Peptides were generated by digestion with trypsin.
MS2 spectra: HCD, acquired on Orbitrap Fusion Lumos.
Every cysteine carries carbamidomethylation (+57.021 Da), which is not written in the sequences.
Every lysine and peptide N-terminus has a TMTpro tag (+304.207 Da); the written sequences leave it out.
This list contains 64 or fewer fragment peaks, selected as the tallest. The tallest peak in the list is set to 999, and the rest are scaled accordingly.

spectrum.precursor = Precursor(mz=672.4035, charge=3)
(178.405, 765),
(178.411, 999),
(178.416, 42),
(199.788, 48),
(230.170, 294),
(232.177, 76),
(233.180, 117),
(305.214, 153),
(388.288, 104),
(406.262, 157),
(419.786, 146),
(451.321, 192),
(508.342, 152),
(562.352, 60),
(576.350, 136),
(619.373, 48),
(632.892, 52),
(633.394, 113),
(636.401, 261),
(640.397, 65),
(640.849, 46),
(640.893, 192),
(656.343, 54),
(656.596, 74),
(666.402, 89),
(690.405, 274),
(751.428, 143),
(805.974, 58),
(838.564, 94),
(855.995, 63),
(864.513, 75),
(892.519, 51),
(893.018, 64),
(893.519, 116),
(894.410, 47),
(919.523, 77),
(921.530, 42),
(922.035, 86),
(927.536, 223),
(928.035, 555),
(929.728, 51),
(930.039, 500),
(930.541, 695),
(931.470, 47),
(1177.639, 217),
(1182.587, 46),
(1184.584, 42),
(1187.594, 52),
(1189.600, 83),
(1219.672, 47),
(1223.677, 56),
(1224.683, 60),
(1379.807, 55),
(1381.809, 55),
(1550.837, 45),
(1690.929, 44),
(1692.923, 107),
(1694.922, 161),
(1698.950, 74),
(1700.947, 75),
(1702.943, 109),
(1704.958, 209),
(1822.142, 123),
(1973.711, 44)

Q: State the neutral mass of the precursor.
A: The m/z less the proton mass (1.00728), all multiplied by 3, is 2014.189 Da.

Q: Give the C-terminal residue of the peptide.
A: Lysine, symbol K.

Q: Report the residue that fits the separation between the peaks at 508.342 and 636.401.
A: The spacing comes out at 128.059. That corresponds to glutamine (Q), residue mass 128.059.

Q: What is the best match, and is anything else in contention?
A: {"TKPSELDQGK": "99%"}

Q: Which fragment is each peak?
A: 305.214 -> intact tag | 406.262 -> b1 | 419.786 -> b2^2+ | 451.321 -> y1 | 508.342 -> y2 | 576.350 -> b5^2+ | 619.373 -> y3-17 | 632.892 -> b6^2+ | 636.401 -> y3 | 666.402 -> prec-18^3+ | 690.405 -> b7^2+ | 751.428 -> y4 | 838.564 -> b2 | 864.513 -> y5 | 1177.639 -> y8 | 1379.807 -> b7

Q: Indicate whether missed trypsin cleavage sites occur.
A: The peptide contains none.

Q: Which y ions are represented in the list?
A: y1, y2, y3, y4, y5 and y8.